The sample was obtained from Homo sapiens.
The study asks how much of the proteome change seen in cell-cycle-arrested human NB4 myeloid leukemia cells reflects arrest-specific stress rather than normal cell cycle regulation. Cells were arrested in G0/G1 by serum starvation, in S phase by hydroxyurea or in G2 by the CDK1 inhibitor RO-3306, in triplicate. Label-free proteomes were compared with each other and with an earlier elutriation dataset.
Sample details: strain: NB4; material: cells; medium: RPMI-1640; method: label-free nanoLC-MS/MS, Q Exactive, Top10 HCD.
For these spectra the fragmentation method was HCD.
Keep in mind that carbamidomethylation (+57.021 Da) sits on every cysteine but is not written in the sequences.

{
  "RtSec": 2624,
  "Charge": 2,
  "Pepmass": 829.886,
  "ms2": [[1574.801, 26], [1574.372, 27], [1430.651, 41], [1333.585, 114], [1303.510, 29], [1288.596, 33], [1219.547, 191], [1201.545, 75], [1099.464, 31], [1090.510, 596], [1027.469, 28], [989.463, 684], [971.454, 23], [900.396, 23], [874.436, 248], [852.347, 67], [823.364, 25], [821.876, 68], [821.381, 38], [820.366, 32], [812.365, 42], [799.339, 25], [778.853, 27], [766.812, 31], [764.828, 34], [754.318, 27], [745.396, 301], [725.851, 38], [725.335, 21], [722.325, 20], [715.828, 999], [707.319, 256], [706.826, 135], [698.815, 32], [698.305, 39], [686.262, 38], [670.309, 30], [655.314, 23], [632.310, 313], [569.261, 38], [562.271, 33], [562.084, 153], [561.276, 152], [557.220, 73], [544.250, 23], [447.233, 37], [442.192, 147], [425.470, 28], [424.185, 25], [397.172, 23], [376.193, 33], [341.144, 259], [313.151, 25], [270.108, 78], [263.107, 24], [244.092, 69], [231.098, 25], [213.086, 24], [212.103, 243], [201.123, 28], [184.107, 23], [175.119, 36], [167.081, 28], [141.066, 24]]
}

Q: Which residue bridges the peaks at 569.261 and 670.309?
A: The separation is 101.048, consistent with threonine (T) at residue mass 101.048.

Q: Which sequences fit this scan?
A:
#1 LDPNETN(+0.98)EIANANSR, 99%

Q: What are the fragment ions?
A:
175.119	y1
184.107	PN-CO internal
201.123	a2
212.103	PN internal
213.086	DP internal
231.098	ET internal
244.092	NE internal
341.144	PNE internal
376.193	y3
442.192	PNET internal
447.233	y4
544.250	y5-NH3
557.220	PNETN(+0.98) internal
561.276	y5
569.261	b5
632.310	y6
670.309	b6
686.262	PNETN(+0.98)E internal
706.826	y13-H2O^2+
707.319	y13-NH3^2+
715.828	y13^2+
745.396	y7
764.828	y14-NH3^2+
874.436	y8
971.454	y9-H2O
989.463	y9
1090.510	y10
1201.545	y11-H2O
1219.547	y11
1333.585	y12
1430.651	y13

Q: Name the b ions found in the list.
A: b5 and b6.

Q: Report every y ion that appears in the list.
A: y1, y3, y4, y5, y6, y7, y8, y9, y10, y11, y12 and y13.

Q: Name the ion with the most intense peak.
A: The ion at m/z 715.828 is y13^2+, corresponding to the last 13 residues (PNETNEIANANSR), charge 2+.